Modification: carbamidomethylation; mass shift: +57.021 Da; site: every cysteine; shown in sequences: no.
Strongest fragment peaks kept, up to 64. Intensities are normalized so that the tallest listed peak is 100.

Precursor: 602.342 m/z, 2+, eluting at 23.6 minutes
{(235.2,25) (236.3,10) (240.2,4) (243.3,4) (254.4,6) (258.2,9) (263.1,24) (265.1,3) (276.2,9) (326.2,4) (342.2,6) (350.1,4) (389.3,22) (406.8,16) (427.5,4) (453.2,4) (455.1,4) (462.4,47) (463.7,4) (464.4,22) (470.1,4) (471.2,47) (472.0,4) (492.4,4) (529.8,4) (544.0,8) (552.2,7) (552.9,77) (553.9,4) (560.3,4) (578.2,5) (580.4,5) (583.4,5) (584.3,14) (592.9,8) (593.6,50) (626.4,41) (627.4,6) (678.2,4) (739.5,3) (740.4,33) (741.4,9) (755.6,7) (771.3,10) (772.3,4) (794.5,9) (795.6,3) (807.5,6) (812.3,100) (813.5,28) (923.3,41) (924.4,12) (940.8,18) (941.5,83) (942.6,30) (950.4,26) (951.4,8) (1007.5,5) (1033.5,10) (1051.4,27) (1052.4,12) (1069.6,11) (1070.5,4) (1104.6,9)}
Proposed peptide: VYEGER(+6.02)PLTK(+6.02)
Estimated probability: 99%
Also possible: nothing close
Modified residues: a heavy SILAC label on R6 and a heavy SILAC label on K10
Elemental formula: C41[13C]12H86N14O17
Explained intensity: 70%
Bonds covered: 8 of 9
Source protein: Endoplasmic reticulum chaperone BiP (Hspa5, P20029)
Protein positions: 466-475
Organism: Mus musculus
Order not shown by the fragments: P7-L8
Ion assignments:
y4 464.4
y5 +R(+6.02) 626.4
y6 +E 755.6
y7 +G 812.3
y7²⁺ 406.8
y8 +E 941.5
y8²⁺ 471.2
y9 +Y 1104.6
y9²⁺ 552.9
b2 +VY 263.1
b5 +EGE 578.2
b6 +R(+6.02) 740.4
b8 +PL 950.4
b9 +T 1051.4
y7-H2O 794.5
y8-H2O²⁺ 462.4
b5-H2O 560.3
b9-H2O 1033.5
a2 235.2
precursor-H2O²⁺ 593.6
y5 M+1 627.4
b6 M+1 741.4
y8 M+1 942.6
b8 M+1 951.4
b9 M+1 1052.4

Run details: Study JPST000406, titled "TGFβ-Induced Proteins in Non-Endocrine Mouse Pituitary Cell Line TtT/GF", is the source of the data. The sample under study is from Mus musculus. Conditions of this sample: strain: TtT/GF; material: cultured cells; silac mix: vehicle (light) and SB431542 TGFβ receptor I inhibitor (heavy); fraction: fraction 10. For digestion, trypsin was used. The mass spectrometer was LTQ Orbitrap. Fragment m/z values are accurate only to about 0.5.